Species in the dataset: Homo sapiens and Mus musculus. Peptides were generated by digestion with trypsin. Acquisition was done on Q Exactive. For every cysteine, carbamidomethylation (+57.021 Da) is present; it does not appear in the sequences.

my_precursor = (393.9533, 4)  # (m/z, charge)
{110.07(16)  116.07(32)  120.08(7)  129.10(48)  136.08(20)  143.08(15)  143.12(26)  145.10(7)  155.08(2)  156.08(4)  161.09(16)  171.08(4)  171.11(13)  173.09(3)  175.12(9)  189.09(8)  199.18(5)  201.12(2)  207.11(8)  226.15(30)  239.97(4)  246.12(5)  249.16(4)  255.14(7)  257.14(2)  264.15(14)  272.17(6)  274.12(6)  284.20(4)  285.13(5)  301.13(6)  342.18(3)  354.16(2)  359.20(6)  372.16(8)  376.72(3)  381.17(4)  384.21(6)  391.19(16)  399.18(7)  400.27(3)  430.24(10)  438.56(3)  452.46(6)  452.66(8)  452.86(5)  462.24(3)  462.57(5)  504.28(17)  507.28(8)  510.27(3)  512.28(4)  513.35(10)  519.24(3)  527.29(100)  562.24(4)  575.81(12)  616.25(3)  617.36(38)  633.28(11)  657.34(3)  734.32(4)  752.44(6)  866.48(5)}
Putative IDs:
1. STAYHFNPKPASPR - high, 99%
Modifications: none; Molecular formula: C71H105N21O20; Calculated mass: 1571.7845 Da; Backbone bonds with an ion: 11 of 13; Specificity: one end was not made by the enzyme; Residues the ladder does not order: S1-T2, P8-K9
Matched peaks:
m/z 527.29: y(5)
m/z 226.15: internal-PK
m/z 136.08: imm(Y)
m/z 110.07: imm(H)
m/z 161.09: a(2)
m/z 264.15: y(5)++
m/z 575.81: y(10)++
m/z 430.24: y(4)
m/z 175.12: y(1)
m/z 189.09: b(2)
m/z 207.11: y(4)-NH3++
m/z 507.28: y(9)++
m/z 372.16: internal-AYH
m/z 255.14: y(2)-NH3
m/z 399.18: internal-HFN
m/z 120.08: imm(F)
m/z 145.10: internal-TA-CO
m/z 301.13: internal-YH
m/z 272.17: y(2)
m/z 752.44: y(7)
m/z 359.20: y(3)
m/z 384.21: y(10)+++
m/z 285.13: internal-HF
m/z 866.48: y(8)
m/z 171.08: b(2)-H2O
m/z 562.24: internal-YHFN
m/z 510.27: y(5)-NH3
m/z 519.24: internal-AYHF
m/z 657.34: y(11)++
m/z 438.56: y(11)+++
m/z 173.09: internal-TA
m/z 462.24: y(12)+++
m/z 376.72: y(7)++
m/z 342.18: y(3)-NH3
m/z 257.14: internal-HF-CO
m/z 354.16: b(6)++
m/z 155.08: internal-TA-H2O